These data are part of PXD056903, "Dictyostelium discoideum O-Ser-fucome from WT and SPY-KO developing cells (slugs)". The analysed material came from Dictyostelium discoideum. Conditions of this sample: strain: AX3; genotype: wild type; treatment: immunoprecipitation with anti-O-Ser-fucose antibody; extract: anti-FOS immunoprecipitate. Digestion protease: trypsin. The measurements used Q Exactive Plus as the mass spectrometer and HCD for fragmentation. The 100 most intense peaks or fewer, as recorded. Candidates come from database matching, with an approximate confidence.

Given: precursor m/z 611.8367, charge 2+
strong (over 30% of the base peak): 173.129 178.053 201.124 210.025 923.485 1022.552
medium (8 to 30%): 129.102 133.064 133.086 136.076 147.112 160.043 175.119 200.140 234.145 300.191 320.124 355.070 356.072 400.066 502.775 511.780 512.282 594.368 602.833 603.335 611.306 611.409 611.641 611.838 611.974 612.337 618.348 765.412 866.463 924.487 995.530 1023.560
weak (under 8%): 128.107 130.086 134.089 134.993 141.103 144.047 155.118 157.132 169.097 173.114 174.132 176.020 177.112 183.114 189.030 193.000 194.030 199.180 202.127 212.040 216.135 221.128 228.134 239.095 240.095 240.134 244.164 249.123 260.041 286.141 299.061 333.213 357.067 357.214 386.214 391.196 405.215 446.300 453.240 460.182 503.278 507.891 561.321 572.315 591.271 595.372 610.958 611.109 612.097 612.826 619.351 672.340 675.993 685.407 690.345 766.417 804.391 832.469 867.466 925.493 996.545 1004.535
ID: SIVGTFGDIVSK, probability 0.99
Modified residues: none | Chemical formula: C55H91N13O18 | Theoretical neutral mass: 1221.6605 Da | Error: -1.4 ppm | Intensity explained: 55% | Cleavages seen: 10 of 11 | Observed mass: 1221.659 Da | Order taken from the database: S1-I2
Explained peaks: y1-H2O 129.10, y1-NH3 130.09, y1 147.11, a2 173.13, a2 M+1 174.13, b2-H2O 183.11, b2 201.12, b2 M+1 202.13, y2-H2O 216.14, internal TF-CO 221.13, y2 234.15, internal TF 249.12, internal GDI 286.14, b3 300.19, internal FGD 320.12, y3 333.21, b4 357.21, internal VGTF 405.22, y4 446.30, y9-H2O(2+) 453.24, y10-H2O(2+) 502.78, y10-H2O(2+) M+1 503.28, y10(2+) 511.78, y10(2+) M+1 512.28, y5 561.32, parent-H2O(2+) 602.83, parent-H2O(2+) M+1 603.34, parent(2+) 611.84, parent(2+) M+1 612.34, y6 618.35, y6 M+1 619.35, y7 765.41, y7 M+1 766.42, y8 866.46, y8 M+1 867.47, y9 923.49, y9 M+1 924.49, y9 M+2 925.49, y10-H2O 1004.54, y10 1022.55, y10 M+1 1023.56